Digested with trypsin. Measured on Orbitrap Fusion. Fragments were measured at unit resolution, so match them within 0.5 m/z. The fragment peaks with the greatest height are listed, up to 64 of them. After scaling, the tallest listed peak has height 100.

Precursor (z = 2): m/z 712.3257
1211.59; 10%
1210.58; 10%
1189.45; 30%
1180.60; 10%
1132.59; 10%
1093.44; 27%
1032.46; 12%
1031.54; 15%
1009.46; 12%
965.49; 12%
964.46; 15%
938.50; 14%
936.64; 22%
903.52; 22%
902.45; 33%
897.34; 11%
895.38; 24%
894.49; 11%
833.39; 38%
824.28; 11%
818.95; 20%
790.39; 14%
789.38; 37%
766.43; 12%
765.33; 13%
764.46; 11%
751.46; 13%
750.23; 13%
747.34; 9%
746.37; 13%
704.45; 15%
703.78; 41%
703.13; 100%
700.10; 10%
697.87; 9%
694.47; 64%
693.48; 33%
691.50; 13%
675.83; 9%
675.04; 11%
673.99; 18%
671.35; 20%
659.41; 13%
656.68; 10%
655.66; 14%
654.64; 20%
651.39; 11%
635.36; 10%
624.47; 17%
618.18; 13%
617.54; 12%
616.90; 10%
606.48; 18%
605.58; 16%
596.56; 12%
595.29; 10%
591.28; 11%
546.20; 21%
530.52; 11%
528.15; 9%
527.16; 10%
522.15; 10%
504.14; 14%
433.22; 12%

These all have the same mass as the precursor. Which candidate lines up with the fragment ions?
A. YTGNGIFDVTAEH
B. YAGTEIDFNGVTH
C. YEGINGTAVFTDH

Best fit: B

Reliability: near certain, 99%
Labelled peaks: b5-H2O 504.14 | b5 522.15 | y5 527.16 | b6 635.36 | parent-H2O^2+ 703.13 | b7 750.23 | y7 789.38 | y7 isotope 790.39 | b8 897.34 | y8 902.45 | y8 isotope 903.52 | y9 1031.54 | y9 isotope 1032.46 | y10 1132.59 | y11 1189.45